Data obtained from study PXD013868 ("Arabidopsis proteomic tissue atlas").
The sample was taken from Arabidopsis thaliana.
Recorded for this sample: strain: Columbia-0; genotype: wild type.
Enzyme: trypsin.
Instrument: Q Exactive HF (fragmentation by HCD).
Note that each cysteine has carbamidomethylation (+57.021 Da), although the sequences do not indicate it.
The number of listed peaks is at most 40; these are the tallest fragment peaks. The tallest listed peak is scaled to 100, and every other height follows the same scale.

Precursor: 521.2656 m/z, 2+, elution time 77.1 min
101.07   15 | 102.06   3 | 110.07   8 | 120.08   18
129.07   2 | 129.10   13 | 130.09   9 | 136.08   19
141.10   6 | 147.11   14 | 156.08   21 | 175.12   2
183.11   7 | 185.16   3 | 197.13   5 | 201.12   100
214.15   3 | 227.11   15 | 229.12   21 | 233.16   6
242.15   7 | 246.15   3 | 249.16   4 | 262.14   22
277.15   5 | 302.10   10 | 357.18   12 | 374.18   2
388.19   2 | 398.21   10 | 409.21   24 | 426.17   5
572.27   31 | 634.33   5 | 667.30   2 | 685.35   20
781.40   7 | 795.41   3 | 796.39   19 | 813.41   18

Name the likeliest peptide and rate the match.
#1 DLQIYFDK | almost certain, 99%

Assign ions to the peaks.
101.07: Imm-Q, 120.08: Imm-F, 129.10: y1-H2O, 130.09: y1-NH3, 136.08: Imm-Y, 147.11: y1, 201.12: a2, 214.15: internal-LQ-CO, 229.12: b2, 242.15: internal-LQ, 249.16: internal-IY-CO, 262.14: y2, 277.15: internal-IY, 357.18: b3, 398.21: y6-H2O++, 409.21: y3, 426.17: internal-YFD, 572.27: y4, 685.35: y5, 795.41: y6-H2O, 796.39: y6-NH3, 813.41: y6

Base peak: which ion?
The peak at m/z 201.12 is a2: the first 2 residues (DL), charge 1+, minus CO.

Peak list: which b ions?
b2 and b3.